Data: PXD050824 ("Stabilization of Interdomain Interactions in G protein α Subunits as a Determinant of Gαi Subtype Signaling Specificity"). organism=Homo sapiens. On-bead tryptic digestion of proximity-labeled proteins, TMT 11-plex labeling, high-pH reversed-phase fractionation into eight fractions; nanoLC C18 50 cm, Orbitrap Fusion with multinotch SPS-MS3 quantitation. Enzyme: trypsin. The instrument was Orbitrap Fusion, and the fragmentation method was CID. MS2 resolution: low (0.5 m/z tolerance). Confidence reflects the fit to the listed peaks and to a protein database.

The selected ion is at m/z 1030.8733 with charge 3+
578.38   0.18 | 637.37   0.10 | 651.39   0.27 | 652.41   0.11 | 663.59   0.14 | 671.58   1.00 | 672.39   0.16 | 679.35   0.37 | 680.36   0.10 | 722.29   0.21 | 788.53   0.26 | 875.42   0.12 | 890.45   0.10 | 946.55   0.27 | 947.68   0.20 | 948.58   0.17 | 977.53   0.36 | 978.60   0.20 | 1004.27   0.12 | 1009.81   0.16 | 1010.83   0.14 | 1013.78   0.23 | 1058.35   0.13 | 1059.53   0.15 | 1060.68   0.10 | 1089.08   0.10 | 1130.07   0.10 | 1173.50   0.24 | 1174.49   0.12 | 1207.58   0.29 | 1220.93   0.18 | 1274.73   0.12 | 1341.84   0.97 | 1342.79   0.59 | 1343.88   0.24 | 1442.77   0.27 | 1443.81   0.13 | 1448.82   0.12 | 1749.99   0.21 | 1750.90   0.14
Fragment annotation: 671.58 is y_10²⁺, 1341.84 is y_10, 1342.79 is y_10 iso1, 679.35 is b_5, 977.53 is b_8, 1442.77 is y_11, 946.55 is y_6, 651.39 is y_3, 788.53 is y_4, 1173.50 is b_10, 1749.99 is b_16, 978.60 is b_8 iso1, 947.68 is y_6 iso1, 578.38 is b_4, 1220.93 is b_23²⁺, 1059.53 is y_7, 1750.90 is b_16 iso1, 1443.81 is y_11 iso1, 1274.73 is b_11, 875.42 is b_16²⁺, 1448.82 is b_13, 1174.49 is b_10 iso1, 652.41 is y_3 iso1, 890.45 is b_7, 1060.68 is y_7 iso1, 680.36 is b_5 iso1
Match: (tmt)-SSSSTPNSPVTSSSLTPGQISAHFQK(tmt)
Certainty: 99%
Competing matches: none
Modified residues: a TMT 6/10/11-plex tag on the N-terminus and a TMT 6/10/11-plex tag on K26; Elemental formula: C127[13C]8H218N34[15N]2O46; Cleavages seen: 13 of 25; From protein: Inactive tyrosine-protein kinase PEAK1 (PEAK1, Q9H792); Position in protein: 500-525; Organism: Homo sapiens; Measured neutral mass: 3089.598 Da; Residues whose order the peaks leave open: S1-S4, P6-N7, P9-V10, S14-L15, P17-Q19, S21-A22, F24-K26